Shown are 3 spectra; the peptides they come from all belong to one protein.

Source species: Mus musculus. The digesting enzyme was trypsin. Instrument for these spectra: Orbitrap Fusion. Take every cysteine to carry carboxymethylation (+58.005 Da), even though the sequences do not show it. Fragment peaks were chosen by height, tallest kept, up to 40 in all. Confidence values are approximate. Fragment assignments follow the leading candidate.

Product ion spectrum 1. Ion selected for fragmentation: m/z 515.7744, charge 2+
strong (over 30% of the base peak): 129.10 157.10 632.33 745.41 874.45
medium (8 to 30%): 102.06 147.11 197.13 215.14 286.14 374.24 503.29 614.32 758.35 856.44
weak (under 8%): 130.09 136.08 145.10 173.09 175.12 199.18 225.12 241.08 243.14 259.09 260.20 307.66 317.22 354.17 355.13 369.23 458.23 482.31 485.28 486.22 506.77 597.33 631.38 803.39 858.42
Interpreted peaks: [(147.11, "y1 +K"), (260.20, "y2 +I"), (317.22, "y3 +G"), (374.24, "y4 +G"), (503.29, "y5 +E"), (632.33, "y6 +E"), (745.41, "y7 +I"), (874.45, "y8 +E"), (157.10, "b2 +GV"), (286.14, "b3 +E"), (130.09, "y1-NH3"), (485.28, "y5-H2O"), (614.32, "y6-H2O"), (307.66, "y6-H2O 2+"), (856.44, "y8-H2O"), (129.10, "a2"), (506.77, "parent-H2O 2+"), (215.14, "internal-EI-CO"), (225.12, "internal-EI-H2O"), (241.08, "internal-EE-H2O"), (243.14, "internal-EI"), (259.09, "internal-EE"), (102.06, "imm(E)")]
Peptide: GVEIEEGGIK
Assignment confidence: 0.99

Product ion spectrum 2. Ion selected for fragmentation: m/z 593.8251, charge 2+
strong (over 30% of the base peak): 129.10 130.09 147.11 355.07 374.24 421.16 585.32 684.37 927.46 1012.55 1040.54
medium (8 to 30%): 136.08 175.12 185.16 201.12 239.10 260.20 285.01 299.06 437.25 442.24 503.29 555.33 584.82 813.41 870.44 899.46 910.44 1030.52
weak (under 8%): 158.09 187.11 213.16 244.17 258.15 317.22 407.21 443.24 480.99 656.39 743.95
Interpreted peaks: [(147.11, "y1 +K"), (260.20, "y2 +I"), (317.22, "y3 +G"), (374.24, "y4 +G"), (503.29, "y5 +E"), (442.24, "b4"), (555.33, "b5 +I"), (684.37, "b6 +E"), (813.41, "b7 +E"), (407.21, "b7 2+"), (870.44, "b8 +G"), (927.46, "b9 +G"), (1040.54, "b10 +I"), (129.10, "y1-H2O"), (130.09, "y1-NH3"), (1012.55, "y10-H2O"), (910.44, "b9-NH3"), (899.46, "a9"), (584.82, "parent-H2O 2+"), (585.32, "parent-NH3 2+")]
Peptide: RGVEIEEGGIK
Assignment confidence: 0.99

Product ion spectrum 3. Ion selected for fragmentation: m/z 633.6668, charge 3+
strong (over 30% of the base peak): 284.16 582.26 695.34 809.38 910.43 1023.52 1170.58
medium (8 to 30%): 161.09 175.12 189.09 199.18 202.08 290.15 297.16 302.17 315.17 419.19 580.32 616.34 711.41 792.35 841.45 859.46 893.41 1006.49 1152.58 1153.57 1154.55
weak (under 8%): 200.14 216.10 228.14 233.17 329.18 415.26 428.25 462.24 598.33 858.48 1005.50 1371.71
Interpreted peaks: [(175.12, "y1 +R"), (290.15, "y2 +D"), (419.19, "y3 +E"), (582.26, "y4 +Y"), (695.34, "y5 +L"), (809.38, "y6 +N"), (910.43, "y7 +T"), (1023.52, "y8 +L"), (1170.58, "y9 +F"), (189.09, "b2 +ST"), (302.17, "b3 +L"), (415.26, "b4 +I"), (616.34, "b6 +NS"), (792.35, "y6-NH3"), (893.41, "y7-NH3"), (1005.50, "y8-H2O"), (1006.49, "y8-NH3"), (1152.58, "y9-H2O"), (1153.57, "y9-NH3"), (284.16, "b3-H2O"), (598.33, "b6-H2O"), (711.41, "b7-H2O"), (858.48, "b8-H2O"), (859.46, "b8-NH3"), (161.09, "a2"), (200.14, "internal-IN-CO"), (202.08, "internal-NS"), (216.10, "internal-TN"), (228.14, "internal-IN"), (297.16, "internal-INS-H2O"), (315.17, "internal-INS"), (329.18, "internal-LTN"), (428.25, "internal-LINS"), (462.24, "internal-NSLF")]
Peptide: STLINSLFLTNLYEDR
Assignment confidence: 0.99

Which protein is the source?
Septin-1 (Septin1, P42209).

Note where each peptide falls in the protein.
STLINSLFLTNLYEDR (39-54), RGVEIEEGGIK (72-82), GVEIEEGGIK (73-82).

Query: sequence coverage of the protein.
They cover 27 of 366 residues (7%).